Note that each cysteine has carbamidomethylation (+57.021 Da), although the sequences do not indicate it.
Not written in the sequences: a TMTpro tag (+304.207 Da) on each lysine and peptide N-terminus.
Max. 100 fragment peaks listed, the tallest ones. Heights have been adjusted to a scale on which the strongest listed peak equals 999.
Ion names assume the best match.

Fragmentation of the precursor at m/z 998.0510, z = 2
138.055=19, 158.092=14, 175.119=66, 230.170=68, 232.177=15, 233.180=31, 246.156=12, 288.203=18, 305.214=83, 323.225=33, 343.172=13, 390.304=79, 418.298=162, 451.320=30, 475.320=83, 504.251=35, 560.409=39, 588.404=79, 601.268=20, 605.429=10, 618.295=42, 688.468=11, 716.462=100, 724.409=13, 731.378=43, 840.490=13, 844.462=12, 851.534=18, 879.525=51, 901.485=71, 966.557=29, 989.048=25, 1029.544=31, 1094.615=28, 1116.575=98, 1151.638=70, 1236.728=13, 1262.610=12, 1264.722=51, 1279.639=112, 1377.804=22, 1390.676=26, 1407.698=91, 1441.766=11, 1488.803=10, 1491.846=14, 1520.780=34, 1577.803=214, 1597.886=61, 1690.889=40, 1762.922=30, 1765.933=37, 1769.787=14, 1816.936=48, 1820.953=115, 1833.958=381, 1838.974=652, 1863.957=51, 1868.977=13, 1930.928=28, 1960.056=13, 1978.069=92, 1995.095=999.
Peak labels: {"y1": 175.119, "y2": 246.156, "y5": 504.251, "y6": 618.295, "y7": 731.378, "y8": 844.462, "y9": 901.485, "y10": 1029.544, "y11": 1116.575, "y12": 1279.639, "y13": 1407.698, "y14": 1520.780, "y15": 1577.803, "b1": 418.298, "b2": 475.320, "b3": 588.404, "b4": 716.462, "b5": 879.525, "b6": 966.557, "b7": 1094.615, "b8": 1151.638, "b9": 1264.722, "b10": 1377.804, "b11": 1491.846, "y1-NH3": 158.092, "y3-NH3": 343.172, "y6-NH3": 601.268, "y12-NH3": 1262.610, "y13-NH3": 1390.676, "a1": 390.304, "a3": 560.409, "a4": 688.468, "a5": 851.534, "a9": 1236.728, "p-H2O^2": 989.048, "p": 1995.095, "cleaved tag": 305.214}
Top candidate: LGLQYSQGIINGSNAR
Assignment confidence: 99%
Modifications: only the fixed ones | Formula: C80[13C]7H144N24[15N]2O27 | Calculated monoisotopic mass: 1994.0870 Da | Error: +0.2 ppm | Intensity explained: 61% | Cleavages seen: 13 of 15 | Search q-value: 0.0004 | Protein match: Translation initiation factor eIF2B subunit delta (EIF2B4, A0A9F5IG02) | Species: Python bivittatus | Stretches of unproven order: G12-N14

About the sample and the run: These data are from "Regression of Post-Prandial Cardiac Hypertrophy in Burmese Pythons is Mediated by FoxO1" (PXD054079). Material from Python bivittatus was analysed. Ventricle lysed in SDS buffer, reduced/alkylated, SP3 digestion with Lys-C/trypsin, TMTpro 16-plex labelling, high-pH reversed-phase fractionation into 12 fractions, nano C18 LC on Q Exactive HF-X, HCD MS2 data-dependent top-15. Sample conditions: material: heart ventricle tissue; mixed: pooled feeding timepoints (TMT multiplex). The proteins had been digested by trypsin. The experiment used Q Exactive HF-X as its mass spectrometer. Note that fragments of known charge are reported as if singly charged.